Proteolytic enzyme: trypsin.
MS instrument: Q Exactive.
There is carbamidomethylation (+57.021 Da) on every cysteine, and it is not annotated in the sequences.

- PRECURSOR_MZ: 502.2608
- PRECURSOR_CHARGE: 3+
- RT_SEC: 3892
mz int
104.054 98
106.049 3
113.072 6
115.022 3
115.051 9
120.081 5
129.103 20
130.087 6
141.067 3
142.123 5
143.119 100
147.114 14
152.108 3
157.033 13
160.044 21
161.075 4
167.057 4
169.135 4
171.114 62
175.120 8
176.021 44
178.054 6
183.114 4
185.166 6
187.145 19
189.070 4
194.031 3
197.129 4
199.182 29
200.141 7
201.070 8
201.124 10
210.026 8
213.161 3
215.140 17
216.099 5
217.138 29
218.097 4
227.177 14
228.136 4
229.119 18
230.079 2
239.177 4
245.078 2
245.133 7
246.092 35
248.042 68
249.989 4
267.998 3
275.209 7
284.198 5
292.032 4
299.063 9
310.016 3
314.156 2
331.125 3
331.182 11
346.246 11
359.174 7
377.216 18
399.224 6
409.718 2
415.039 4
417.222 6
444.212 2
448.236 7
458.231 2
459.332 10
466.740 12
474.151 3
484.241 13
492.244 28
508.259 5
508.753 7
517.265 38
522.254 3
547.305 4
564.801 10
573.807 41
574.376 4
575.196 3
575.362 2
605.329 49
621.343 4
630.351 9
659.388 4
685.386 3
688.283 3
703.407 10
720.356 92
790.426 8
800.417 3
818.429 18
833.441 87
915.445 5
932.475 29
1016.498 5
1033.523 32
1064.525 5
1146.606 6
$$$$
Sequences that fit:
* GGMILTNDEDLAKK (tentative, 50%)
* GGMILTNDEDIAKK (tentative, 50%)
Measured neutral mass: 1503.761 Da
Peak labels (first sequence):
ion	m/z
imm(M)	104.054
b2	115.051
y1-H2O	129.103
y1-NH3	130.087
y1	147.114
a3	218.097
b3	246.092
y2	275.209
TND internal	331.125
a4	331.182
y3	346.246
b4	359.174
y7++	409.718
LTND internal	444.212
y8-NH3++	458.231
y4	459.332
y8++	466.740
NDED internal	474.151
y9-H2O++	508.259
y9-NH3++	508.753
y9++	517.265
y10-H2O++	564.801
y10++	573.807
y11-H2O++	621.343
y11++	630.351
y6-H2O	685.386
y6	703.407
y7-H2O	800.417
y7	818.429
y8-NH3	915.445
y8	932.475
y9-NH3	1016.498
y9	1033.523
y10	1146.606
Another precursor seems to contribute: AVIDIDTTR (2+), giving b2 171.114, y1 175.120, b3 284.198, y3 377.216, b4 399.224, y4 492.244, y5 605.329, y6 720.356, y7 833.441